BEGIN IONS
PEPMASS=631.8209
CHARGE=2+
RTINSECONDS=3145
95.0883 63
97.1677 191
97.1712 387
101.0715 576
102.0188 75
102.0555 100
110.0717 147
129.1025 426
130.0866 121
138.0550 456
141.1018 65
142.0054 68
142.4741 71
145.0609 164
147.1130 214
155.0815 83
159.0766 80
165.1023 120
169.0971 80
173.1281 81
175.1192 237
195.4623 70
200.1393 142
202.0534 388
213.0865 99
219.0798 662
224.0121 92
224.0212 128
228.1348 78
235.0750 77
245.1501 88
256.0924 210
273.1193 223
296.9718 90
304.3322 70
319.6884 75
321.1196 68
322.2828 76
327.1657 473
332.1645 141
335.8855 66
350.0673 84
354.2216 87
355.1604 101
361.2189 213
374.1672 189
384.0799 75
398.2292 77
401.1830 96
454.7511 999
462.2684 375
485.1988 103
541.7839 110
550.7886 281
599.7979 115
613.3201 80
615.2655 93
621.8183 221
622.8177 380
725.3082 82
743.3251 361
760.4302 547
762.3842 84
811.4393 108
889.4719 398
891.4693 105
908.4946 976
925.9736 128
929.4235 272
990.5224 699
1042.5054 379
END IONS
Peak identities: y_1 175.1192 | y_3 361.2189 | y_4 462.2684 | y_7 760.4302 | y_8 889.4719 | y_9 990.5224 | b_2 145.0609 | b_3 273.1193 | b_4 374.1672 | y_10-H2O++ 550.7886 | b_3-NH3 256.0924 | b_5-H2O 485.1988 | parent-H2O++ 622.8177 | imm Q 101.0715 | imm E 102.0555
First choice: SGQTEQGITSVR
Assignment confidence: almost certain, 99%
Alternatives: nothing close
PTMs: none; Molecular formula: C50H87N17O21; Calculated mass: 1261.6262 Da; Precursor mass error: +0.8 ppm; Matched intensity: 31%; Stretches of unproven order: S1-G2, Q6-I8, S10-V11

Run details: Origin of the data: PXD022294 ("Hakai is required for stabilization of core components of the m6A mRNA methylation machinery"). The sample material stems from Drosophila melanogaster. Experimental condition: strain: S2R+; material: cells; genotype: control knockdown (lacZ dsRNA). Digestion of the proteins employed trypsin. Fragmentation was carried out by HCD, with Q Exactive Plus as the instrument.